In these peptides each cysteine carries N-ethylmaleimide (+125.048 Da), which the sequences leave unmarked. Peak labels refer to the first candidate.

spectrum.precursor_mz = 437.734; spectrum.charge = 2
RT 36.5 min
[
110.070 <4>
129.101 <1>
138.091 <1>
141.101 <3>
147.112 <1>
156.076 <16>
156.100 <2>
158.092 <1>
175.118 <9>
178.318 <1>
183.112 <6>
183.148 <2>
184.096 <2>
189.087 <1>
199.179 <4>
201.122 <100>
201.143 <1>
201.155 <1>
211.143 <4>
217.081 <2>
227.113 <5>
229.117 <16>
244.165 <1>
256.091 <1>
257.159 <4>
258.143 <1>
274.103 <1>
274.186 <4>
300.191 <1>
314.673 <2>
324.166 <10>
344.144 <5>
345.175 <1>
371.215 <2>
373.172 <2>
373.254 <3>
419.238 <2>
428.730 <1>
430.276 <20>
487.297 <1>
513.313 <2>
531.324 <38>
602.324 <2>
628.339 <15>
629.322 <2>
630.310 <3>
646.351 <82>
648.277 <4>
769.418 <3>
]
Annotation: {"158.092": "y1-17", "175.118": "y1", "189.087": "DT-28 internal", "201.122": "a2", "217.081": "DT internal", "229.117": "b2", "256.091": "DTG-18 internal", "257.159": "y2-17", "258.143": "TGV internal", "274.103": "DTG internal", "274.186": "y2", "314.673": "y6-18^2+", "344.144": "b3", "371.215": "y7-18^2+", "373.172": "DTGV internal", "373.254": "y3", "428.730": "p-18^2+", "430.276": "y4", "513.313": "y5-18", "531.324": "y5", "628.339": "y6-18", "629.322": "y6-17", "646.351": "y6"}
Proposed sequence: DLDTGVVR
Confidence: 0.99
Modified residues: none; Elemental formula: C36H63N11O14; Calculated monoisotopic mass: 873.4556 Da; Backbone bonds with an ion: 6 of 7

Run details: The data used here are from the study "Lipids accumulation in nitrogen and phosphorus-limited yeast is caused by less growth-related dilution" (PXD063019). Organisms in this study: Yarrowia lipolytica and Rhodotorula toruloides. Conditions of this sample: strain: IFO0880; material: cells; method: label-free data-dependent acquisition, Orbitrap Fusion Lumos. Digest: trypsin. The method of fragmentation was HCD.